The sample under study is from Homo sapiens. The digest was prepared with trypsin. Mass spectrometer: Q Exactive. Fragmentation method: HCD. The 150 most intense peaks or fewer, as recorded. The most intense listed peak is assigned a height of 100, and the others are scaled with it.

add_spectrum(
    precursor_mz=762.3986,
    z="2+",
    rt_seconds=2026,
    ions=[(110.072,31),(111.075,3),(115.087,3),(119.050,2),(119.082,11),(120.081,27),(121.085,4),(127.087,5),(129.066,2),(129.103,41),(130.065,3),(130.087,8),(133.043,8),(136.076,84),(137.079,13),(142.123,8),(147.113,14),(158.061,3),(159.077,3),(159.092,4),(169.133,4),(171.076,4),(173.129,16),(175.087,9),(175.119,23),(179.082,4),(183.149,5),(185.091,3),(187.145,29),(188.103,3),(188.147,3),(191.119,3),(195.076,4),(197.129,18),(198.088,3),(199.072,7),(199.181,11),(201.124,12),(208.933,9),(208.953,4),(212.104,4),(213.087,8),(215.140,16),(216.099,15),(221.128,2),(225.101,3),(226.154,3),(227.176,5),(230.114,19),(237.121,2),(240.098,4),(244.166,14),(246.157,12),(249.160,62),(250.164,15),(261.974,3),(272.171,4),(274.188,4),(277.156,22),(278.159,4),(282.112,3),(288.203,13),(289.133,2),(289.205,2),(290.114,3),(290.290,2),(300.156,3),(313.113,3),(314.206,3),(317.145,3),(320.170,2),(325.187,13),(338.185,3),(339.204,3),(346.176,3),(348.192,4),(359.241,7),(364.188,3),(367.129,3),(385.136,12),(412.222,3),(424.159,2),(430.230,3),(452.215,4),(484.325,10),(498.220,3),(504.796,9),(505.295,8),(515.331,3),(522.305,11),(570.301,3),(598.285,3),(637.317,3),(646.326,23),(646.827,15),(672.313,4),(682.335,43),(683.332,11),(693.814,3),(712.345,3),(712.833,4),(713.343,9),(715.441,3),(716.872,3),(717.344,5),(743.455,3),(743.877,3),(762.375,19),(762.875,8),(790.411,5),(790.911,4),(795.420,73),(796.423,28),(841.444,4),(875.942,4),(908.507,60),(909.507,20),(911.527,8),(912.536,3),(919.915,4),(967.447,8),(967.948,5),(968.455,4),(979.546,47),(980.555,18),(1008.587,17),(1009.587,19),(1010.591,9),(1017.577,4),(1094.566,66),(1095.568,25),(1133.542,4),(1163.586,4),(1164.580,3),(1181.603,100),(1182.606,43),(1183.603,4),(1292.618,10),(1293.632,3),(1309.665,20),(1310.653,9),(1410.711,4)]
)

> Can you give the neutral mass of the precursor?
Taking the proton mass 1.00728 off the m/z and then multiplying by 2 gives 1522.783 Da.

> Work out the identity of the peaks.
m/z 175.12: y1+ +R
m/z 246.16: y2+ +A
m/z 359.24: y3+ +I
m/z 522.31: y4+ +Y
m/z 682.34: y5+ +C[Carbamidomethyl]
m/z 795.42: y6+ +L
m/z 908.51: y7+ +I
m/z 979.55: y8+ +A
m/z 1094.57: y9+ +N[Deamidated]
m/z 1181.60: y10+ +S
m/z 1309.67: y11+ +Q
m/z 1410.71: y12+ +T
m/z 215.14: b2+ +IT
m/z 430.23: b4+ +QS
m/z 1163.59: y10-H2O+
m/z 646.33: y11-H2O++
m/z 197.13: b2-H2O+
m/z 325.19: b3-H2O+
m/z 412.22: b4-H2O+
m/z 598.29: b6-H2O+
m/z 712.35: b7-NH3+
m/z 187.15: a2+
m/z 188.10: internal-QS-CO
m/z 198.09: internal-QS-H2O
m/z 199.18: internal-IL-CO
m/z 212.10: internal-TQ-H2O
m/z 216.10: internal-QS
m/z 227.18: internal-IL
m/z 230.11: internal-TQ
m/z 249.16: internal-YI-CO
m/z 277.16: internal-YI
m/z 300.16: internal-N[Deamidated]AI
m/z 317.15: internal-TQS
m/z 348.19: internal-YIA
m/z 133.04: imm(C(cam))
m/z 136.08: imm(Y)
m/z 137.08: imm(Y) isotope
m/z 188.15: a2+ isotope
m/z 250.16: internal-YI-CO isotope
m/z 278.16: internal-YI isotope
m/z 646.83: y11-H2O++ isotope
m/z 683.33: y5+ isotope
m/z 796.42: y6+ isotope
m/z 909.51: y7+ isotope
m/z 980.56: y8+ isotope
m/z 1095.57: y9+ isotope
m/z 1164.58: y10-H2O+ isotope
m/z 1182.61: y10+ isotope
m/z 1183.60: y10+ 2nd isotope

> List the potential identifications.
ITQSN[Deamidated]AILC[Carbamidomethyl]YIAR
Match confidence: almost certain